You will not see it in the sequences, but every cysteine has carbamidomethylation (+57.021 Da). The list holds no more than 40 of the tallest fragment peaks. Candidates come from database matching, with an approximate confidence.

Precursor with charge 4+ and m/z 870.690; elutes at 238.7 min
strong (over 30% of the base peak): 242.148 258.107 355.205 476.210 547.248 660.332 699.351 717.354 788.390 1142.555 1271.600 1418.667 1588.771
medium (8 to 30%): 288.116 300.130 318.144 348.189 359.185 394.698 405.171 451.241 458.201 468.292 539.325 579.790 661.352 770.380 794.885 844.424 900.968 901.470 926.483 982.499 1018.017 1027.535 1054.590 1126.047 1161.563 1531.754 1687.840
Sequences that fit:
#1 [Acetyl]-FQSAAIGALQEASEAYLVGLFEDTNLCAIHAK (90%)
Formula: C155H239N39O50S
Theoretical neutral mass: 3478.7079 Da
Share of listed intensity explained: 90%
Precursor neutral mass: 3478.731 Da
Residues whose order the peaks leave open: F1-Q2, Q10-E11, S13-E14, N25-L26, H30-K32
Annotation: [(242.148, "LQ internal"), (258.107, "QE internal"), (288.116, "EAS internal"), (300.130, "b2-H2O"), (318.144, "b2"), (348.189, "AYL internal"), (355.205, "y3"), (405.171, "b3"), (458.201, "b4-H2O"), (468.292, "y4"), (476.210, "b4"), (539.325, "y5"), (547.248, "b5"), (660.332, "b6"), (699.351, "y6"), (717.354, "b7"), (770.380, "b8-H2O"), (788.390, "b8"), (794.885, "y14^2"), (844.424, "y15^2"), (900.968, "y16^2"), (901.470, "b9"), (926.483, "y8"), (982.499, "y17^2"), (1018.017, "y18^2"), (1027.535, "y9"), (1126.047, "y20^2"), (1142.555, "y10"), (1161.563, "y21^2"), (1271.600, "y11"), (1418.667, "y12"), (1531.754, "y13"), (1588.771, "y14"), (1687.840, "y15")]

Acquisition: Source organism: Homo sapiens. Experimental condition: material: cultured cells; medium: RPMI 1640 with 10% fetal calf serum. Protease: trypsin. Fragmentation was done with HCD.